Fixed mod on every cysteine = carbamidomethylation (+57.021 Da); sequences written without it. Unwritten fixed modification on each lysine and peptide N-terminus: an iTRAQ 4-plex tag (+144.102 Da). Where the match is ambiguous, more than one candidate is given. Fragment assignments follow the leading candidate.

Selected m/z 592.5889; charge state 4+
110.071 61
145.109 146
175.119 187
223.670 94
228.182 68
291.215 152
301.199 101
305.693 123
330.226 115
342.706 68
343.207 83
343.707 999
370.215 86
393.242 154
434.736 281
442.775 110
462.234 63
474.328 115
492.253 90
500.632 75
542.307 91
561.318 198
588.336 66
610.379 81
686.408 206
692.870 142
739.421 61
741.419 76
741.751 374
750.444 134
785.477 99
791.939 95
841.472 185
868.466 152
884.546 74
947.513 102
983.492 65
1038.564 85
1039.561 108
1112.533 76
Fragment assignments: y(1) at 175.119; y(3) at 610.379; y(3)^2+ at 305.693; y(4) at 739.421; y(4)^2+ at 370.215; y(5) at 868.466; y(5)^2+ at 434.736; y(6) at 983.492; y(6)^2+ at 492.253; y(7) at 1112.533; y(8)^2+ at 692.870; y(10)^2+ at 791.939; y(11)^2+ at 841.472; y(11)^3+ at 561.318; y(13)^2+ at 947.513; y(14)^4+ at 542.307; b(2) at 474.328; b(4) at 686.408; b(4)^2+ at 343.707; b(5) at 785.477; b(5)^2+ at 393.242; b(6) at 884.546; b(6)^2+ at 442.775; b(10)^2+ at 750.444; b(10)^3+ at 500.632; parent-NH3^4+ at 588.336; intact tag at 145.109
Best hit: GKPDVVVKEDEEYKR
ID confidence: 99%
Modified residues: only the fixed ones
Chemical formula: C94[13C]12H175N25[15N]4O31
Error: -1.2 ppm
Cleavages seen: 12 of 14
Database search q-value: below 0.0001
Species: Mus musculus
Observed mass: 2366.326 Da

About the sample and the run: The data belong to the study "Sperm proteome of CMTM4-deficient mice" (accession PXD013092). Sample origin: Mus musculus. Recorded for this sample: material: sperm; itraq mix: Cmtm4 knockout and wild type. Peptides were generated by digestion with trypsin. Source instrument: Q Exactive.